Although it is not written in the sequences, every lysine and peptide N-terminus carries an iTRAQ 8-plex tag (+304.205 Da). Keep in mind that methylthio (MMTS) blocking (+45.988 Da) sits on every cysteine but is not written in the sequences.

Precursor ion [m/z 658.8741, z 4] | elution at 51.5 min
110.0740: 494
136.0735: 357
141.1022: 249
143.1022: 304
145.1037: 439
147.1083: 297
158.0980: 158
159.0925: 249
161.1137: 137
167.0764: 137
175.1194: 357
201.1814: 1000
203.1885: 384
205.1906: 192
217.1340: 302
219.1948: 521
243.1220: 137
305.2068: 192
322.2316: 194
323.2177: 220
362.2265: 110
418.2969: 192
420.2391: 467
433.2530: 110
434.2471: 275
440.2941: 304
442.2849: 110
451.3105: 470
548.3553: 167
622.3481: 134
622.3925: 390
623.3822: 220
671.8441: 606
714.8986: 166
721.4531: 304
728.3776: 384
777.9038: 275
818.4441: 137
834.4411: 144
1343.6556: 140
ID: ELRDHADSNIVIMLVGNK (90%)
Modifications: only the fixed ones; Molecular formula: C100[13C]14H194N32[15N]2O34S; Monoisotopic mass: 2631.4628 Da; Precursor error: +1.7 ppm; Explained intensity: 29%; Backbone bonds with an ion: 8 of 17; Observed mass: 2631.467 Da; Order not fixed by the main ion series: L2-N9, M13-L14, G16-N17
Explained peaks: 110.0740 -> H immonium, 434.2471 -> b1, 451.3105 -> y1, 622.3925 -> y3, 671.8441 -> b9 2+, 721.4531 -> y4, 728.3776 -> b10 2+, 777.9038 -> b11 2+, 834.4411 -> b12 2+

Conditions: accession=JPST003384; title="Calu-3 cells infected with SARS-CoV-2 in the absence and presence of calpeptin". Organism(s): Homo sapiens. Conditions of this sample: strain: Calu-3; material: cells. The protease here was trypsin. Tandem mass spectra were obtained on TripleTOF 5600.